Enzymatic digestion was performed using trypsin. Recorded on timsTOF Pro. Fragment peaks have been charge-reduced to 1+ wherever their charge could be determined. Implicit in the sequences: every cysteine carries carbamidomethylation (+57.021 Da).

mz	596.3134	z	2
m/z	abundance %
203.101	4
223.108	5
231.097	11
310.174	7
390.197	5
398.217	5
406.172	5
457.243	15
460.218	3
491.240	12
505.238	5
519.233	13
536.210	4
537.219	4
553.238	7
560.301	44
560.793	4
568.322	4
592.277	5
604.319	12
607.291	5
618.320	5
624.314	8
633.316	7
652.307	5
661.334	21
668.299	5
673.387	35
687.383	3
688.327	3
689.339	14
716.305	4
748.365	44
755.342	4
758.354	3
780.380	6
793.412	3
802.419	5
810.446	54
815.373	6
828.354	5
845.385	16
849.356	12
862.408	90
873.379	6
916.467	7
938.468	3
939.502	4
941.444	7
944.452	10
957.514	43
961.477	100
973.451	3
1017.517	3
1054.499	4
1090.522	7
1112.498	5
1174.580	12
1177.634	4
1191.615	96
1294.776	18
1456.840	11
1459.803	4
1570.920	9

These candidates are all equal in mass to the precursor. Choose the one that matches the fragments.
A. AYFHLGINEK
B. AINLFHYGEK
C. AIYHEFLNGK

A, sequence AYFHLGINEK.

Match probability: 0.99
Peak assignments:
mz,ion
390.197,y3
398.217,int FHL
491.240,a4
519.233,b4
560.301,y5
560.793,y9^2
673.387,y6
689.339,b6
793.412,y7-NH3
802.419,b7
810.446,y7
916.467,b8
939.502,y8-H2O
957.514,y8
1191.615,precursor